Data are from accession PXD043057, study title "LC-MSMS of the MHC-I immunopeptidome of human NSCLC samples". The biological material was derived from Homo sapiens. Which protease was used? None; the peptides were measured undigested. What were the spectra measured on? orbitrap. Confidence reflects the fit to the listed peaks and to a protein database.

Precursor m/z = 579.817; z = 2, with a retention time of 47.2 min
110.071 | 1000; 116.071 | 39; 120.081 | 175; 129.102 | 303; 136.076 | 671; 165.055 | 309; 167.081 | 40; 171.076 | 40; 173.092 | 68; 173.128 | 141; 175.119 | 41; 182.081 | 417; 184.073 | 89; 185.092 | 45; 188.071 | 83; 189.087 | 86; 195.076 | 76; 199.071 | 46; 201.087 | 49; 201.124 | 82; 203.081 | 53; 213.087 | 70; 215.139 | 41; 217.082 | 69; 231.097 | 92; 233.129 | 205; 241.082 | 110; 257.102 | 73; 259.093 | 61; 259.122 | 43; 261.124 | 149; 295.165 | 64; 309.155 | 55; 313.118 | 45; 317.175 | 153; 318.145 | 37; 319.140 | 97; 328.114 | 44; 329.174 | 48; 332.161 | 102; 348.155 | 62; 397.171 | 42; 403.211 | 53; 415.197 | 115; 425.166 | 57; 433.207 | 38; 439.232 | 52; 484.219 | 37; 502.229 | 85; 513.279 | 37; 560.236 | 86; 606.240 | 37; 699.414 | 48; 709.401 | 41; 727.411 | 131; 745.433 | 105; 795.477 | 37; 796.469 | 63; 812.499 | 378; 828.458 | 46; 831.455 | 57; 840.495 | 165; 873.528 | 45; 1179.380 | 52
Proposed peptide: QEVRLTIHY
Probability: 99%
Monoisotopic mass: 1157.6193 Da; Bonds covered: 4 of 8; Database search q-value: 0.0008; From protein: Beta-2-syntrophin (SNTB2, Q13425); Residues: 455-463; Residues whose order the peaks leave open: Q1-R4, L5-T6
Fragment annotation: y1+ 182.081; y2+ 319.140; b4+ 513.279; b6+ 727.411; b7+ 840.495; b2-NH3+ 241.082; b6-H2O+ 709.401; a6+ 699.414; a7+ 812.499; H immonium 110.071; Y immonium 136.076